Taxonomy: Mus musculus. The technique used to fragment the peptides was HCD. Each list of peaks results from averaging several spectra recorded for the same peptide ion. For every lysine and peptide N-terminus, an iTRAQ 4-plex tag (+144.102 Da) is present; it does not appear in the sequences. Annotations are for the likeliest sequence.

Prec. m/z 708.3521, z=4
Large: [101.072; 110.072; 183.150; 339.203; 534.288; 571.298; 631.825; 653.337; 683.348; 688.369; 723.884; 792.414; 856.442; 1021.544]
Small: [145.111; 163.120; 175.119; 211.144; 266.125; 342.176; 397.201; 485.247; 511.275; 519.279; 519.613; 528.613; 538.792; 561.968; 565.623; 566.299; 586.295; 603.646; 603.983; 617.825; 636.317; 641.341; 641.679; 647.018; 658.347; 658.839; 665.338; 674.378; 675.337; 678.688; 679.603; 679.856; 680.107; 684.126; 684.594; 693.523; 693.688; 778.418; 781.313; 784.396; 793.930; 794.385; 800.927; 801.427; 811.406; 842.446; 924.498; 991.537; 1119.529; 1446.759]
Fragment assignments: y1 = 175.119, y10 = 1119.529, b8²⁺ = 538.792, b10²⁺ = 631.825, b11²⁺ = 688.369, b12 = 1446.759, b12²⁺ = 723.884, b13²⁺ = 792.414, b13³⁺ = 528.613, b14²⁺ = 856.442, b14³⁺ = 571.298, b15³⁺ = 603.646, b16³⁺ = 641.341, b21³⁺ = 801.427, y5-H3PO4 = 485.247, y6-H3PO4 = 586.295, y7-H3PO4 = 683.348, y7-H3PO4²⁺ = 342.176, y8-H3PO4 = 811.406, y9-H3PO4 = 924.498, y10-H3PO4 = 1021.544, y10-H3PO4²⁺ = 511.275, b11-NH3²⁺ = 679.856, PL-CO internal = 183.150, PL internal = 211.144, HQ internal = 266.125, QPL internal = 339.203, Imm-Q = 101.072, Imm-H = 110.072, tag ion = 145.111, b15³⁺+i = 603.983, b16³⁺+i = 641.679
Possible sequences:
  QGHREPVQGEIAHQPLQPTGPSS(ph)R [0.55]
  QGHREPVQGEIAHQPLQPTGPS(ph)SR [0.40]